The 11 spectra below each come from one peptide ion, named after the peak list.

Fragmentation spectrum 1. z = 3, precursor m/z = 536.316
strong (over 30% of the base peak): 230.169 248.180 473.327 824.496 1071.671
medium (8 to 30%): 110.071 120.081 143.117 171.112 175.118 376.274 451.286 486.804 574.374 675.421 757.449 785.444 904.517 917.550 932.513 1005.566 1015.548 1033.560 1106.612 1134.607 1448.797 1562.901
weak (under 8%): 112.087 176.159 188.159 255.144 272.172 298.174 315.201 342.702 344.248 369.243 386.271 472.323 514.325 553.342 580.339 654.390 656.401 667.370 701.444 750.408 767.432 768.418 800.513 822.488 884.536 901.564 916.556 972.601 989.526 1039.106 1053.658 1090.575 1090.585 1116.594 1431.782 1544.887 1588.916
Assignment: [+229.1629]-RPNSTFTTPK[+229.1629]
Reliability: almost certain
Matched intensity: 46%
Observed mass: 1605.926 Da
Stretches of unproven order: P2-S4
Matched peaks: 112.087 is imm. R-NH3; 120.081 is imm. F; 230.169 is intact tag; 342.702 is b4²⁺; 376.274 is y1; 386.271 is b1; 473.327 is y2; 574.374 is y3; 580.339 is b3-NH3; 667.370 is b4-NH3; 675.421 is y4; 757.449 is a5; 767.432 is b5-H2O; 768.418 is b5-NH3; 785.444 is b5; 822.488 is y5; 904.517 is a6; 932.513 is b6; 1005.566 is a7; 1015.548 is b7-H2O; 1033.560 is b7; 1106.612 is a8; 1116.594 is b8-H2O; 1134.607 is b8

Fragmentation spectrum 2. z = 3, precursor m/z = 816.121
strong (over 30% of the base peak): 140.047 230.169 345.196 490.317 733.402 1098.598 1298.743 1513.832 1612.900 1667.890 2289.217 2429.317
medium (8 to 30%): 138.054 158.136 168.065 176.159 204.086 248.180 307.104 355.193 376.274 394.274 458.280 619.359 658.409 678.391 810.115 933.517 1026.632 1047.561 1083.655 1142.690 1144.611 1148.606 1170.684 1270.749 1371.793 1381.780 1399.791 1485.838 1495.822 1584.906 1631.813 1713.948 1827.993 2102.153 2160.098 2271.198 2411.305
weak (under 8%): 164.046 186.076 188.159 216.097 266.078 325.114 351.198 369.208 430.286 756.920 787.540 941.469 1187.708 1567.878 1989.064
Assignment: [+229.1629]-DLK[+229.1629]PNGSQTNVTNENK[+229.1629]
Reliability: almost certain
Matched intensity: 56%
Source protein: HECT-type E3 ubiquitin transferase (NEMVEDRAFT_v1g161803, A7RR93)
Protein's organism: Nematostella vectensis
Observed mass: 2445.341 Da
Stretches of unproven order: P4-N5
Matched peaks: 216.097 is SQ internal; 230.169 is intact tag; 345.196 is b1; 376.274 is y1; 430.286 is a2; 458.280 is b2; 490.317 is y2; 619.359 is y3; 733.402 is y4; 787.540 is a3; 810.115 is prec-H2O³⁺; 933.517 is y6; 1026.632 is b5; 1047.561 is y7; 1083.655 is b6; 1142.690 is a7; 1148.606 is y8; 1170.684 is b7; 1270.749 is a8; 1298.743 is b8; 1371.793 is a9; 1381.780 is b9-H2O; 1399.791 is b9; 1485.838 is a10; 1495.822 is b10-H2O; 1513.832 is b10; 1584.906 is a11; 1612.900 is b11; 1631.813 is y13; 1713.948 is b12; 1827.993 is b13; 1989.064 is y14; 2102.153 is y15

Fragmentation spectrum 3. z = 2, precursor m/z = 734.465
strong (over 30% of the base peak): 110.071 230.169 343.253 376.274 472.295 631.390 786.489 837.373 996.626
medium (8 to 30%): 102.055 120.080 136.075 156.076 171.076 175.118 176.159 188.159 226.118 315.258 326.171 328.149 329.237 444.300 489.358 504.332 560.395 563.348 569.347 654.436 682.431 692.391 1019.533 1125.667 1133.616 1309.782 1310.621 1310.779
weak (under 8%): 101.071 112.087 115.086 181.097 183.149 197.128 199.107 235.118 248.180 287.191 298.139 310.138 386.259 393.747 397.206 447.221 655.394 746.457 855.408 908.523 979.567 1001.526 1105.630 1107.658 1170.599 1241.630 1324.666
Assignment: [+229.1629]-IEPIPEALK[+229.1629]
Reliability: almost certain
Matched intensity: 50%
Source protein: C3H1-type domain-containing protein (NEMVEDRAFT_v1g225732, A8DVK3)
Protein's organism: Nematostella vectensis
Observed mass: 1466.915 Da
Stretches of unproven order: P5-E6
Matched peaks: 102.055 is imm. E; 230.169 is intact tag; 298.139 is PEA internal; 315.258 is a1; 343.253 is b1; 376.274 is y1; 393.747 is y5²⁺; 444.300 is a2; 472.295 is b2; 489.358 is y2; 560.395 is y3; 569.347 is b3; 654.436 is a4; 682.431 is b4; 786.489 is y5; 908.523 is b6; 979.567 is b7; 996.626 is y7; 1107.658 is y8-H2O; 1125.667 is y8

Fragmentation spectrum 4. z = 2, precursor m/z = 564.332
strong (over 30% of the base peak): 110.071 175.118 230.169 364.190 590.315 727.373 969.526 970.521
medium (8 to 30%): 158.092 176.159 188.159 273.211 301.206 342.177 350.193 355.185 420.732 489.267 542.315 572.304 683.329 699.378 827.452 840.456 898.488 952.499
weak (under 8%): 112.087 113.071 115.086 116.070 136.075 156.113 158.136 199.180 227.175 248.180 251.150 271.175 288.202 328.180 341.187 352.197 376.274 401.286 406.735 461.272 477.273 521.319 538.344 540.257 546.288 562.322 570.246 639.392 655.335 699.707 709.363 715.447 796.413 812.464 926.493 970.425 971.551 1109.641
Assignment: [+229.1629]-AGMTHILR
Reliability: almost certain
Matched intensity: 62%
Observed mass: 1126.649 Da
Stretches of unproven order: G2-M3
Matched peaks: 110.071 is imm. H; 112.087 is imm. R-NH3; 158.092 is y1-NH3; 175.118 is y1; 199.180 is IL-CO internal; 227.175 is IL internal; 230.169 is intact tag; 251.150 is HI internal; 271.175 is y2-NH3; 273.211 is a1; 288.202 is y2; 301.206 is b1; 352.197 is THI internal; 355.185 is b5-H2O²⁺; 364.190 is b5²⁺; 401.286 is y3; 420.732 is b6²⁺; 461.272 is a3; 477.273 is b7²⁺; 489.267 is b3; 521.319 is y4-NH3; 538.344 is y4; 562.322 is a4; 572.304 is b4-H2O; 590.315 is b4; 639.392 is y5; 699.378 is a5; 709.363 is b5-H2O; 727.373 is b5; 812.464 is a6; 827.452 is y7; 840.456 is b6

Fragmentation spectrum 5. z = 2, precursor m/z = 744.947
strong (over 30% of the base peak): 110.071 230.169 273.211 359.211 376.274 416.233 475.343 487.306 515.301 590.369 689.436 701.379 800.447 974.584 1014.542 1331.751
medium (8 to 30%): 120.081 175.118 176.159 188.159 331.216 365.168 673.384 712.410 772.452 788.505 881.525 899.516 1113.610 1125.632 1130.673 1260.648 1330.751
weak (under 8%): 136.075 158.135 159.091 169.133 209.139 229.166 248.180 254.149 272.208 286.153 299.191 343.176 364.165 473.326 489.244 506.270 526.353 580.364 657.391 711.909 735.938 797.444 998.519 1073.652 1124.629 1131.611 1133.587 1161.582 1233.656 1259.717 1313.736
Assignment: [+229.1629]-EGVWVVDVK[+229.1629]
Reliability: almost certain
Matched intensity: 66%
Source protein: Sterol carrier protein 2 (NEMVEDRAFT_v1g207642, A7S6P2)
Protein's organism: Nematostella vectensis
Observed mass: 1487.879 Da
Stretches of unproven order: none
Matched peaks: 159.091 is imm. W; 230.169 is intact tag; 286.153 is VW internal; 331.216 is a1; 343.176 is GVW internal; 359.211 is b1; 376.274 is y1; 416.233 is b2; 475.343 is y2; 487.306 is a3; 515.301 is b3; 590.369 is y3; 673.384 is a4; 689.436 is y4; 701.379 is b4; 735.938 is prec-H2O²⁺; 772.452 is a5; 788.505 is y5; 800.447 is b5; 899.516 is b6; 974.584 is y6; 1014.542 is b7; 1073.652 is y7; 1113.610 is b8; 1130.673 is y8

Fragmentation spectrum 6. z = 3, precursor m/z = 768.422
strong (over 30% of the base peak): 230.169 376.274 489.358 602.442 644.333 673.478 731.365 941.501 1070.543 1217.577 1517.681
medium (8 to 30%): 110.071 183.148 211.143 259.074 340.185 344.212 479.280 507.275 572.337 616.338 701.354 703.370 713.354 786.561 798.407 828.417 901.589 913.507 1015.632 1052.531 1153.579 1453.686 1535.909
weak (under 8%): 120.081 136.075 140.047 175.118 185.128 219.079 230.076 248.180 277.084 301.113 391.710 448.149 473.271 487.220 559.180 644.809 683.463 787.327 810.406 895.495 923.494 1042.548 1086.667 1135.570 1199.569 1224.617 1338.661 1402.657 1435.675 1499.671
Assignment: [+229.1629]-NYHSPIEM[+15.9949]ANDIALLK[+229.1629]
Reliability: almost certain
Matched intensity: 90%
Source protein: Peptidase S1 domain-containing protein (NEMVEDRAFT_v1g85362, A7RKX5)
Protein's organism: Nematostella vectensis
Observed mass: 2302.244 Da
Stretches of unproven order: none
Matched peaks: 110.071 is imm. H; 136.075 is imm. Y; 183.148 is PI-CO internal; 185.128 is IA internal; 211.143 is PI internal; 219.079 is M[+15.9949]A internal; 230.076 is ND internal; 230.169 is intact tag; 259.074 is EM[+15.9949]-H2O internal; 277.084 is EM[+15.9949] internal; 301.113 is AND internal; 340.185 is PIE internal; 344.212 is b1; 376.274 is y1; 448.149 is M[+15.9949]AND internal; 479.280 is a2; 487.220 is PIEM[+15.9949] internal; 489.358 is y2; 507.275 is b2; 602.442 is y3; 616.338 is a3; 644.333 is b3; 644.809 is b9²⁺; 673.478 is y4; 703.370 is a4; 713.354 is b4-H2O; 731.365 is b4; 786.561 is y5; 810.406 is b5-H2O; 828.417 is b5; 901.589 is y6; 913.507 is a6; 923.494 is b6-H2O; 941.501 is b6; 1015.632 is y7; 1042.548 is a7; 1052.531 is b7-H2O; 1070.543 is b7; 1086.667 is y8; 1153.579 is b8-CH4SO; 1199.569 is b8-H2O; 1217.577 is b8; 1224.617 is b9-CH4SO; 1338.661 is b10-CH4SO; 1402.657 is b10; 1453.686 is b11-CH4SO; 1499.671 is b11-H2O; 1517.681 is b11

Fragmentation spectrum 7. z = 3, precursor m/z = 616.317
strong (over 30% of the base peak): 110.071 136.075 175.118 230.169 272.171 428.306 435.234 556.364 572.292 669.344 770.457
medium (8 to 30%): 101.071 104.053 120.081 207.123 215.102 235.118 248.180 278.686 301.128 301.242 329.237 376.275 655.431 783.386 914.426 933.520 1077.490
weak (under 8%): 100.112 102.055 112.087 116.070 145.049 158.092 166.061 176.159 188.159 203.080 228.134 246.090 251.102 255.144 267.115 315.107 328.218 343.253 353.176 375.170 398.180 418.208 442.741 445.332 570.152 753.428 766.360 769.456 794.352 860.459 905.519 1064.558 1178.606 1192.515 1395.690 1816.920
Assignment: [+229.1629]-VVQVDYMNPHYPR
Reliability: highly likely
Matched intensity: 85%
Source protein: Tudor domain-containing protein (NEMVEDRAFT_v1g248415, A7T0X8)
Protein's organism: Nematostella vectensis
Observed mass: 1845.929 Da
Stretches of unproven order: none
Matched peaks: 101.071 is imm. Q; 104.053 is imm. M; 110.071 is imm. H; 112.087 is imm. R-NH3; 136.075 is imm. Y; 158.092 is y1-NH3; 175.118 is y1; 207.123 is PH-CO internal; 215.102 is VD internal; 228.134 is VQ internal; 230.169 is intact tag; 235.118 is PH internal; 246.090 is MN internal; 255.144 is y2-NH3; 272.171 is y2; 301.128 is HY internal; 301.242 is a1; 329.237 is b1; 398.180 is PHY internal; 418.208 is y3-NH3; 428.306 is b2; 435.234 is y3; 556.364 is b3; 572.292 is y4; 655.431 is b4; 669.344 is y5; 753.428 is b5-NH3; 766.360 is y6-NH3; 770.457 is b5; 783.386 is y6; 914.426 is y7; 933.520 is b6; 1064.558 is b7; 1077.490 is y8; 1178.606 is b8; 1192.515 is y9; 1395.690 is b10-NH3

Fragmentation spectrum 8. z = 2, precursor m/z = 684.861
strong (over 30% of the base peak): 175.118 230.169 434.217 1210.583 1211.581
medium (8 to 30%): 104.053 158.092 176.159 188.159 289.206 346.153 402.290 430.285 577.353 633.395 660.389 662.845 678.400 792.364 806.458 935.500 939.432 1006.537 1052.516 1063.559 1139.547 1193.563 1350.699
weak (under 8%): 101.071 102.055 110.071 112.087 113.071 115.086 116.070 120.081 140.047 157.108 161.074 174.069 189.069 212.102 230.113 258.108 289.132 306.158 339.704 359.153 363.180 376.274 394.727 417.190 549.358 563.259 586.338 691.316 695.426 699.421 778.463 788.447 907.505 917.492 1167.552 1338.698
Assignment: [+229.1629]-SLFTQEAGMR
Reliability: almost certain
Matched intensity: 62%
Observed mass: 1367.707 Da
Stretches of unproven order: none
Matched peaks: 101.071 is imm. Q; 102.055 is imm. E; 104.053 is imm. M; 112.087 is imm. R-NH3; 120.081 is imm. F; 157.108 is y1-H2O; 158.092 is y1-NH3; 161.074 is GM-CO internal; 175.118 is y1; 189.069 is GM internal; 212.102 is TQ-H2O internal; 230.113 is TQ internal; 230.169 is intact tag; 258.108 is QE internal; 289.132 is y2-NH3; 289.206 is a1; 306.158 is y2; 346.153 is y3-NH3; 359.153 is TQE internal; 363.180 is y3; 402.290 is a2; 417.190 is y4-NH3; 430.285 is b2; 434.217 is y4; 549.358 is a3; 563.259 is y5; 577.353 is b3; 660.389 is b4-H2O; 678.400 is b4; 691.316 is y6; 778.463 is a5; 788.447 is b5-H2O; 792.364 is y7; 806.458 is b5; 907.505 is a6; 917.492 is b6-H2O; 935.500 is b6; 939.432 is y8; 1006.537 is b7; 1052.516 is y9; 1063.559 is b8

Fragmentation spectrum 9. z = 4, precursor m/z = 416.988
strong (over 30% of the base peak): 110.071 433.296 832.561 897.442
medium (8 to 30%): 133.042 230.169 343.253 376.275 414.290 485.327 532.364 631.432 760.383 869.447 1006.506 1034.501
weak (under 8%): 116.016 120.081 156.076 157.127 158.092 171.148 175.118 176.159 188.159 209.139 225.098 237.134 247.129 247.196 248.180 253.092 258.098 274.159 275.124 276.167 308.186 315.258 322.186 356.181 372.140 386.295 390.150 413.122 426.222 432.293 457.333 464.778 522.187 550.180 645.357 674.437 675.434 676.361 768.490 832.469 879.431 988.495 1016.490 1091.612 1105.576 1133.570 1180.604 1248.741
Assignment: [+229.1629]-IAAC[+57.0215]DHHVVGK[+229.1629]
Reliability: almost certain
Matched intensity: 78%
Source protein: Peptidase C1A papain C-terminal domain-containing protein (NEMVEDRAFT_v1g191860, A7SNX0)
Protein's organism: Nematostella vectensis
Observed mass: 1663.923 Da
Stretches of unproven order: none
Matched peaks: 110.071 is imm. H; 133.042 is imm. C(cam); 209.139 is HV-CO internal; 225.098 is DH-CO internal; 230.169 is intact tag; 237.134 is HV internal; 247.129 is HH-CO internal; 253.092 is DH internal; 275.124 is HH internal; 315.258 is a1; 343.253 is b1; 376.275 is y1; 386.295 is a2; 390.150 is DHH internal; 413.122 is C[+57.0215]DH internal; 414.290 is b2; 433.296 is y2; 457.333 is a3; 485.327 is b3; 532.364 is y3; 550.180 is C[+57.0215]DHH internal; 631.432 is y4; 645.357 is b4; 760.383 is b5; 768.490 is y5; 869.447 is a6; 879.431 is b6-H2O; 897.442 is b6; 1006.506 is a7; 1016.490 is b7-H2O; 1034.501 is b7; 1105.576 is a8; 1133.570 is b8; 1180.604 is y8

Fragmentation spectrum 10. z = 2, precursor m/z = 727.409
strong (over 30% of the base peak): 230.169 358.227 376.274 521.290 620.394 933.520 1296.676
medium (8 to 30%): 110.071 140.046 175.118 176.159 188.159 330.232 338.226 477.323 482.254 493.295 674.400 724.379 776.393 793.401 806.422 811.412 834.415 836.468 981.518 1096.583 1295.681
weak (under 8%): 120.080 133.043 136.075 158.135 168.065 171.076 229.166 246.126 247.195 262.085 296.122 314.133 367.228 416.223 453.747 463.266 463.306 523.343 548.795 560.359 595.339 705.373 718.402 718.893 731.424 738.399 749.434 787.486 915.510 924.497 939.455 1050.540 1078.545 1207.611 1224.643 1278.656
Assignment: [+229.1629]-QYPSEPFK[+229.1629]
Reliability: almost certain
Matched intensity: 66%
Source protein: Aspartate--tRNA ligase, cytoplasmic (NEMVEDRAFT_v1g205625, A7S265)
Protein's organism: Nematostella vectensis
Observed mass: 1452.803 Da
Stretches of unproven order: none
Matched peaks: 120.080 is imm. F; 136.075 is imm. Y; 230.169 is intact tag; 296.122 is PSE-H2O internal; 314.133 is PSE internal; 330.232 is a1; 358.227 is b1; 376.274 is y1; 493.295 is a2; 521.290 is b2; 523.343 is y2; 548.795 is y7²⁺; 620.394 is y3; 705.373 is b4; 718.402 is prec-H2O²⁺; 718.893 is prec-NH3²⁺; 731.424 is y4-H2O; 749.434 is y4; 806.422 is a5; 834.415 is b5; 836.468 is y5; 915.510 is y6-H2O; 933.520 is y6; 1050.540 is a7; 1078.545 is b7; 1096.583 is y7

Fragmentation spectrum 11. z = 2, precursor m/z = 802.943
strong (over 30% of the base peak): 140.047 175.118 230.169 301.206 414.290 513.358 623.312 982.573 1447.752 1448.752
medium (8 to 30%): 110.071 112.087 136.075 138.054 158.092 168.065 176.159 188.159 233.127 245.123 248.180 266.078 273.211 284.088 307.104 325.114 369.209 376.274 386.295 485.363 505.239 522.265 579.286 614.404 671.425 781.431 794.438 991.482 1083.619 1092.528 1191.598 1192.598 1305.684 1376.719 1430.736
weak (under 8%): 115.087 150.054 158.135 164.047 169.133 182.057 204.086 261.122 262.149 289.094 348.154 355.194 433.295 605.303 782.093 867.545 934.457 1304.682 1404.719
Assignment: [+229.1629]-ALVTGPVDTPYSR
Reliability: almost certain
Matched intensity: 60%
Source protein: UBC core domain-containing protein (NEMVEDRAFT_v1g103523, A7S3W2)
Protein's organism: Nematostella vectensis
Observed mass: 1603.871 Da
Stretches of unproven order: P6-V7, P10-Y11
Matched peaks: 112.087 is imm. R-NH3; 136.075 is imm. Y; 158.092 is y1-NH3; 175.118 is y1; 230.169 is intact tag; 233.127 is PY-CO internal; 245.123 is y2-NH3; 261.122 is PY internal; 262.149 is y2; 273.211 is a1; 301.206 is b1; 348.154 is PYS internal; 355.194 is VTGP internal; 386.295 is a2; 414.290 is b2; 485.363 is a3; 505.239 is y4-NH3; 513.358 is b3; 522.265 is y4; 605.303 is y5-H2O; 614.404 is b4; 623.312 is y5; 671.425 is b5; 867.545 is b7; 934.457 is y8; 982.573 is b8; 991.482 is y9; 1083.619 is b9; 1092.528 is y10; 1191.598 is y11; 1304.682 is y12

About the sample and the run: Sample species: Nematostella vectensis. The peptides result from digestion with trypsin. The data come from Q Exactive.